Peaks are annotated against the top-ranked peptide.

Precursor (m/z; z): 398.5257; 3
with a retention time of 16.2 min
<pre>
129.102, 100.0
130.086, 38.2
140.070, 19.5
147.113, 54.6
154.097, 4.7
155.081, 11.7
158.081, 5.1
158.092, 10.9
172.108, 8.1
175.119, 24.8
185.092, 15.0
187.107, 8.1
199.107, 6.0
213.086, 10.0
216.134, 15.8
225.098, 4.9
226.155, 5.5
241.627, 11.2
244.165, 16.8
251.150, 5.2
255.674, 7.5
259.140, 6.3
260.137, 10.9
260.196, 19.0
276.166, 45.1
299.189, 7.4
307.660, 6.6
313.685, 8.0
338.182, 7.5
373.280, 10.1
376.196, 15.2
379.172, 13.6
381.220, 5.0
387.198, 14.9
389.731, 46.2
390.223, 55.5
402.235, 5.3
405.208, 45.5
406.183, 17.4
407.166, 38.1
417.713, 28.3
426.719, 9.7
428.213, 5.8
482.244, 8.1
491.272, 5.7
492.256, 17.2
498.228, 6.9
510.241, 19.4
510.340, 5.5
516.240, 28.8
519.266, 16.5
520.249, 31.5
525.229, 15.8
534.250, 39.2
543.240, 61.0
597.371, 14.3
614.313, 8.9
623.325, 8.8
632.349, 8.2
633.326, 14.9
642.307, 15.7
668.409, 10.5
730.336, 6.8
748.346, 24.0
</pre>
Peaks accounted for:
mz,ion
158.092,y1-NH3
175.119,y1
213.086,b2-H2O
259.140,y2-NH3
276.166,y2
387.198,y3-H2O
405.208,y3
428.213,b4-H2O
482.244,y8++
516.240,y4-H2O
534.250,y4
543.240,b5-H2O
642.307,b6-H2O
730.336,y6-H2O
748.346,y6
Matches:
1. ETSKDVEETR (prob. 0.99)
Molecular formula: C47H80N14O22
Mass error: -1.6 ppm
Intensity explained: 30%
Backbone bonds with an ion: 6 of 9
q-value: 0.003
Taxon: Marchantia polymorpha
Precursor neutral mass: 1192.555 Da

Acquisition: Sample species: Marchantia polymorpha. Protease used: trypsin. Tandem mass spectra were obtained on Orbitrap Exploris 480 by means of HCD fragmentation.